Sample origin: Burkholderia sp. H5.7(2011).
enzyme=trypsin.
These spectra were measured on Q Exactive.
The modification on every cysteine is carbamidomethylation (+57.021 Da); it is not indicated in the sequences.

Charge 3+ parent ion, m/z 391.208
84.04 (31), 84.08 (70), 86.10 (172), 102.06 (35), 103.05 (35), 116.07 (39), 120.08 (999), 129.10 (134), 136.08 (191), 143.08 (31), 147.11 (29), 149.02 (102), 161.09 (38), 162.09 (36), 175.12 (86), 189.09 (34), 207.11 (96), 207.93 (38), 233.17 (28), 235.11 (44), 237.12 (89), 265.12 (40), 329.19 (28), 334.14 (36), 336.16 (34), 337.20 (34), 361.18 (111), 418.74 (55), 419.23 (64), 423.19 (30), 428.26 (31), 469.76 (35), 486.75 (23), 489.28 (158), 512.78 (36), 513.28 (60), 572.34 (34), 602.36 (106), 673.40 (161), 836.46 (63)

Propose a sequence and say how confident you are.
FSTYAIKGER 99%

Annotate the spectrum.
84.04 immonium E-H2O; 84.08 immonium K-NH3; 86.10 immonium L/I; 102.06 immonium E; 120.08 immonium F; 136.08 immonium Y; 161.09 int. ST-CO; 175.12 y1; 189.09 int. ST; 207.11 a2; 235.11 b2; 237.12 int. TY-CO; 265.12 int. TY; 336.16 b3; 337.20 y6(2+); 361.18 y3; 418.74 y7(2+); 423.19 int. STYA; 489.28 y4; 512.78 y9(2+); 602.36 y5; 673.40 y6; 836.46 y7

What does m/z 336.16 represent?
m/z 336.16 represents b3, namely the first 3 residues (FST), charge 1+.

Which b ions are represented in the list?
b2 and b3.

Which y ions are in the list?
y1, y3, y4, y5, y6, y7 and y9.